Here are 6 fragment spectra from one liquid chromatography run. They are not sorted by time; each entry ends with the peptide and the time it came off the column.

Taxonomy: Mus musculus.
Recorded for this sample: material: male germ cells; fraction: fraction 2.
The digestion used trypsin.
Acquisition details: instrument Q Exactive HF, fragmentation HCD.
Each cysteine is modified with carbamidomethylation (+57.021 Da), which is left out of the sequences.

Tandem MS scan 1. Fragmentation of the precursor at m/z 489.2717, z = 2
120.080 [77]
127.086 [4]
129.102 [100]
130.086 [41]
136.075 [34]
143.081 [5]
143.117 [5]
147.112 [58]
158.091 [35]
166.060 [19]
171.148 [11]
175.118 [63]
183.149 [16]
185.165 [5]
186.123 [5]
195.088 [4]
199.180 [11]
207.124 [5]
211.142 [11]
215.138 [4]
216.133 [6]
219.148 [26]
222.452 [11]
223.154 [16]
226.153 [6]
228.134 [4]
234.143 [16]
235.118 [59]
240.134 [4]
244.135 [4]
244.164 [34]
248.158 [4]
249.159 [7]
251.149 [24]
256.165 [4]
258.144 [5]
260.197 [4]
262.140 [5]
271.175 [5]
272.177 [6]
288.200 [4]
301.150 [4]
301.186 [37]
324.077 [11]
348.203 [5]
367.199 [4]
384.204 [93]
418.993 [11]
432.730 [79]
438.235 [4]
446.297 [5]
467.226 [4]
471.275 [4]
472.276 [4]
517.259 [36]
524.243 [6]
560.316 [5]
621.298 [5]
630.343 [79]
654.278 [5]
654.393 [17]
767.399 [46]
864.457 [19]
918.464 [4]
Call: IPHLSEGPK - 99%
Assigned peaks:
y1: 147.112
y2: 244.164
y3: 301.186
y5: 517.259
y6: 630.343
y7: 767.399
y7++: 384.204
y8: 864.457
y8++: 432.730
b2: 211.142
b3: 348.203
y1-H2O: 129.102
y1-NH3: 130.086
y2-H2O: 226.153
a2: 183.149
internal PH-CO: 207.124
internal HL-CO: 223.154
internal PH: 235.118
internal HL: 251.149
internal HLSE: 467.226
internal PHLSEG: 621.298
Retention time: 26.5 min

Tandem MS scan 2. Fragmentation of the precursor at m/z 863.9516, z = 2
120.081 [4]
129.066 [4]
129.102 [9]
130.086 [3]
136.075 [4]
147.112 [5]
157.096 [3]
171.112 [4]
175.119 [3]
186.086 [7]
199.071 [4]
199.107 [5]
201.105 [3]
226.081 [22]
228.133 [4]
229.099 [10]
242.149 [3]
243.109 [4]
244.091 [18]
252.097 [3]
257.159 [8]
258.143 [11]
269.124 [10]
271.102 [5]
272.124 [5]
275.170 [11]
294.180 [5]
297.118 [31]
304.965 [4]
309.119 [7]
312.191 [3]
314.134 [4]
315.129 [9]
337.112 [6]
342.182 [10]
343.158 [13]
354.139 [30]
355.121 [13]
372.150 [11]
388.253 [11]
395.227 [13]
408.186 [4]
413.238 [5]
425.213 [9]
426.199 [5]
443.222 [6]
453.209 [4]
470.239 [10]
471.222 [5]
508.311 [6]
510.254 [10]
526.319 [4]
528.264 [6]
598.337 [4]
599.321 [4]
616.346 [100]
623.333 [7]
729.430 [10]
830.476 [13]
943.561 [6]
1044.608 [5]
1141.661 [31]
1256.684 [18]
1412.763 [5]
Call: ENAGVDPTLTIPMIQK - 99%
Assigned peaks:
y1: 147.112
y2: 275.170
y3: 388.253
y5: 616.346
y6: 729.430
y7: 830.476
y8: 943.561
y9: 1044.608
y10: 1141.661
y11: 1256.684
y13: 1412.763
b2: 244.091
b3: 315.129
b4: 372.150
b5: 471.222
y1-H2O: 129.102
y1-NH3: 130.086
y2-H2O: 257.159
y2-NH3: 258.143
y5-NH3: 599.321
b2-H2O: 226.081
b3-H2O: 297.118
b4-H2O: 354.139
b4-NH3: 355.121
b5-H2O: 453.209
a5: 443.222
internal AG: 129.066
internal GV: 157.096
internal PT-CO: 171.112
internal NA: 186.086
internal PT: 199.107
internal PM-CO: 201.105
internal AGV: 228.133
internal PM: 229.099
internal IQ: 242.149
internal NAG: 243.109
internal GVD: 272.124
internal PTL-H2O: 294.180
internal PTL: 312.191
internal DPT: 314.134
internal IPM: 342.182
internal AGVD: 343.158
internal PTLT: 413.238
internal PMIQ: 470.239
internal PTLTI: 526.319
Retention time: 71.8 min

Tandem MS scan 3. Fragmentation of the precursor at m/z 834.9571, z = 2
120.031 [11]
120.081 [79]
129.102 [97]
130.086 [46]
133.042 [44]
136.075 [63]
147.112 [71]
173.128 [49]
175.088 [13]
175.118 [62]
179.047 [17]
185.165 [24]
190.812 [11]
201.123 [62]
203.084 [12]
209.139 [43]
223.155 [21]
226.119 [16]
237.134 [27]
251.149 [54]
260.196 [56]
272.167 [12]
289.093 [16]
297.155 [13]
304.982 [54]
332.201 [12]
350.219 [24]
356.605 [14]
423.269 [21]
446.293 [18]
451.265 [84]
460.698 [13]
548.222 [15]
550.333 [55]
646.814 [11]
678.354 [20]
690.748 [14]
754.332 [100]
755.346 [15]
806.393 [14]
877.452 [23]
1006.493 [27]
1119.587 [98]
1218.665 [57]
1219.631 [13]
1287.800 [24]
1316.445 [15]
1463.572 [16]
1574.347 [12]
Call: TVLHVLESSQESVLK - 99%
Assigned peaks:
y1: 147.112
y2: 260.196
y4: 446.293
y8: 877.452
y9: 1006.493
y10: 1119.587
y11: 1218.665
y12++: 678.354
b2: 201.123
b4: 451.265
b5: 550.333
y1-H2O: 129.102
y1-NH3: 130.086
a2: 173.128
a4: 423.269
internal VLH: 350.219
Retention time: 60.0 min

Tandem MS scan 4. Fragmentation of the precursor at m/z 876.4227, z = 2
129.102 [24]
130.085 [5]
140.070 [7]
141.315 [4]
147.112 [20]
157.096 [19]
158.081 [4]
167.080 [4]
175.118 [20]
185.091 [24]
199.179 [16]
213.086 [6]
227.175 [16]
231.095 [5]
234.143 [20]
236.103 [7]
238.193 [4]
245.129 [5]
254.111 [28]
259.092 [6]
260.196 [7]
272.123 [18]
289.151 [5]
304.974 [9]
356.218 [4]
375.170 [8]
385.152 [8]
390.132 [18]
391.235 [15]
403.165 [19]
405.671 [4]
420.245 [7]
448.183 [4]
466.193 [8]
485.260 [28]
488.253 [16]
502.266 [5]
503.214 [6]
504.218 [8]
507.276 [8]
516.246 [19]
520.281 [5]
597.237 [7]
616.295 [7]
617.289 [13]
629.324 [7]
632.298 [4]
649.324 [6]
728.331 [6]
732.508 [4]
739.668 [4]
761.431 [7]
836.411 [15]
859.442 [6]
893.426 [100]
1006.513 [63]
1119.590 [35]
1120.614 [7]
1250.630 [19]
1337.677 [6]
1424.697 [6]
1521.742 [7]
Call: ETPSSMLLGSNQSSVSK - 99%
Assigned peaks:
y1: 147.112
y2: 234.143
y4: 420.245
y5: 507.276
y8: 836.411
y9: 893.426
y10: 1006.513
y11: 1119.590
y12: 1250.630
y13: 1337.677
y14: 1424.697
y15: 1521.742
b2: 231.095
y1-H2O: 129.102
y1-NH3: 130.085
b2-H2O: 213.086
b7-H2O: 728.331
internal PS-CO: 157.096
internal PS-H2O: 167.080
internal PS: 185.091
internal LL-CO: 199.179
internal LL: 227.175
internal ML: 245.129
internal PSS-H2O: 254.111
internal PSS: 272.123
internal PSSM: 403.165
internal PSSML: 516.246
Retention time: 48.8 min

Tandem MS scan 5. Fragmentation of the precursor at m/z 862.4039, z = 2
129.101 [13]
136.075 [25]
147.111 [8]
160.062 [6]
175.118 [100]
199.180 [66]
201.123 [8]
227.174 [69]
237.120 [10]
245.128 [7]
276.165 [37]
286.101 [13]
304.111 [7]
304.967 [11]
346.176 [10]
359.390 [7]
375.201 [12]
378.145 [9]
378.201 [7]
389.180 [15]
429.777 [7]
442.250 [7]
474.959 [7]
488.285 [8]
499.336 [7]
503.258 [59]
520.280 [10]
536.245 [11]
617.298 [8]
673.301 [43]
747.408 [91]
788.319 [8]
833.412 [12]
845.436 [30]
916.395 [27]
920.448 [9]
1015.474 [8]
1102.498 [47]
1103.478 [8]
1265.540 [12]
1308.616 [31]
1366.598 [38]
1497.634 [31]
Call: ILMTYSVQDHMETR - 99%
Assigned peaks:
y1: 175.118
y2: 276.165
y4: 536.245
y5: 673.301
y6: 788.319
y7: 916.395
y8: 1015.474
y9: 1102.498
y10: 1265.540
y11: 1366.598
y12: 1497.634
b2: 227.174
a2: 199.180
internal LM: 245.128
internal LMT: 346.176
Y immonium: 136.075
Retention time: 49.7 min

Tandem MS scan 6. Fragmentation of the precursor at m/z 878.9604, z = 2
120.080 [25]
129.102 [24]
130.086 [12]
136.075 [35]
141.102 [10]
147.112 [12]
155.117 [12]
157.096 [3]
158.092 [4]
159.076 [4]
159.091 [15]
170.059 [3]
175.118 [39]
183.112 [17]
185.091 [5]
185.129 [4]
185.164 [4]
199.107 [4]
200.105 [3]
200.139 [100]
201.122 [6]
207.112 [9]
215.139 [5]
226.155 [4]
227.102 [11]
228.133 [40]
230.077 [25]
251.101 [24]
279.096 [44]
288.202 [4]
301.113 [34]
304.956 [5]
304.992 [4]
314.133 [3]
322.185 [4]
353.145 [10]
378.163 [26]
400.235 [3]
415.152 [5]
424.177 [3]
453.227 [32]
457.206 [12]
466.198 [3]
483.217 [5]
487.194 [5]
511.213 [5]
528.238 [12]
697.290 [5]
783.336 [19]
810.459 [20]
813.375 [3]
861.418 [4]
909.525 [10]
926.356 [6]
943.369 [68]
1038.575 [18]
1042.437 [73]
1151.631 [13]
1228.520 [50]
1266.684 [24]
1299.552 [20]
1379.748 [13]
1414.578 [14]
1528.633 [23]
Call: DYVIDLEVGSQHLIR - 99%
Assigned peaks:
y1: 175.118
y2: 288.202
y7: 810.459
y8: 909.525
y9: 1038.575
y10: 1151.631
y11: 1266.684
y12: 1379.748
b2: 279.096
b3: 378.163
y1-NH3: 158.092
a2: 251.101
Y immonium: 136.075
Likely interfering peptide: NINDAWVCTNDMFR, charge 2, m/z 878.38; its peaks: b2 228.133, y2 322.185, y3 453.227, b4 457.206, b5 528.238, y7 943.369, y8 1042.437, y9 1228.520, y10 1299.552, y11 1414.578, y12 1528.633
Retention time: 75.3 min